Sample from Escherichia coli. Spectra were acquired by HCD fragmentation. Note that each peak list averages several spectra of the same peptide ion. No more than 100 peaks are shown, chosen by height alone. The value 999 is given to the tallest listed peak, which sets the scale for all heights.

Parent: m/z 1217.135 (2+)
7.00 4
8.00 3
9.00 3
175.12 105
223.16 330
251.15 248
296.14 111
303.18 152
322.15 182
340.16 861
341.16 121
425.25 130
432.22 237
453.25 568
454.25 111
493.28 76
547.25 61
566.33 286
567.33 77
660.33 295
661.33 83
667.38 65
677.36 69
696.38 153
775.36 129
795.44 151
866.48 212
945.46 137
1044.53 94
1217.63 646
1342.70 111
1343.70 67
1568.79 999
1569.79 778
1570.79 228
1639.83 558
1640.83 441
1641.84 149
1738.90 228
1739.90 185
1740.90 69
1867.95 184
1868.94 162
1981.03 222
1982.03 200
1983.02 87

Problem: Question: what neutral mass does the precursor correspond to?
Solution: (m/z − 1.00728) × 2 = 2432.255 Da.

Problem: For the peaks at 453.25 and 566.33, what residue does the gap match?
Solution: The distance between the peaks is 113.08, which fits the residue mass of leucine or isoleucine (L/I), 113.08.

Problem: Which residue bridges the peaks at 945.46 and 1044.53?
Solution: The two peaks differ by 99.07; this matches valine (V), residue mass 99.07.

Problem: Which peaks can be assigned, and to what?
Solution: [(175.12, "y1"), (223.16, "internal-HI-CO"), (251.15, "internal-HI"), (303.18, "y2"), (322.15, "b3-H2O"), (340.16, "b3"), (341.16, "b3 M+1"), (425.25, "a4"), (432.22, "y3"), (453.25, "b4"), (454.25, "b4 M+1"), (493.28, "internal-HILE"), (547.25, "y4"), (566.33, "b5"), (567.33, "b5 M+1"), (660.33, "y5"), (661.33, "y5 M+1"), (677.36, "b6-H2O"), (775.36, "y6"), (945.46, "y8"), (1044.53, "y9"), (1342.70, "y12"), (1343.70, "y12 M+1"), (1568.79, "y14"), (1569.79, "y14 M+1"), (1570.79, "y14 M+2"), (1639.83, "y15"), (1640.83, "y15 M+1"), (1641.84, "y15 M+2"), (1738.90, "y16"), (1739.90, "y16 M+1"), (1740.90, "y16 M+2"), (1867.95, "y17"), (1868.94, "y17 M+1"), (1981.03, "y18"), (1982.03, "y18 M+1"), (1983.02, "y18 M+2")]

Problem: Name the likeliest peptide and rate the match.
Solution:
#1 TTHILEVAPEAQVVAVDIDEQR (confidence 0.99)